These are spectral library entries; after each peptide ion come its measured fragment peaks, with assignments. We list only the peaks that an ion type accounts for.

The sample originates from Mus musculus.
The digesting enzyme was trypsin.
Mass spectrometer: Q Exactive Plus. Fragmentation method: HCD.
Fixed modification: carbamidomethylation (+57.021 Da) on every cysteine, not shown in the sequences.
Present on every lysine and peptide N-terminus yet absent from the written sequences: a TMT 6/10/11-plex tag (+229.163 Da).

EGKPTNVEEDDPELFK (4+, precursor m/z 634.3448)
(102.055 149) [immonium E] / (120.081 348) [immonium F] / (230.170 964) [whole tag] / (340.186 43) [internal PEL] / (342.129 41) [internal DPE] / (359.212 73) [b1] / (376.275 1000) [y1] / (387.249 208) [b3(2+)]
(416.232 66) [b2] / (431.765 84) [y5(2+)] / (486.300 59) [b5(2+)] / (506.318 63) [y2-NH3] / (523.343 964) [y2] / (543.320 542) [b6(2+)] / (592.854 269) [b7(2+)] / (636.427 301) [y3]
(657.375 278) [b8(2+)] / (721.898 106) [b9(2+)] / (747.457 72) [y4-H2O] / (765.469 124) [y4] / (773.488 64) [b3] / (779.410 144) [b10(2+)] / (779.912 165) [b10(2+) iso1] / (827.917 146) [b11-H2O(2+)]
(836.923 721) [b11(2+)] / (862.519 82) [y5] / (949.969 93) [b13(2+)]
Estimated probability: 0.99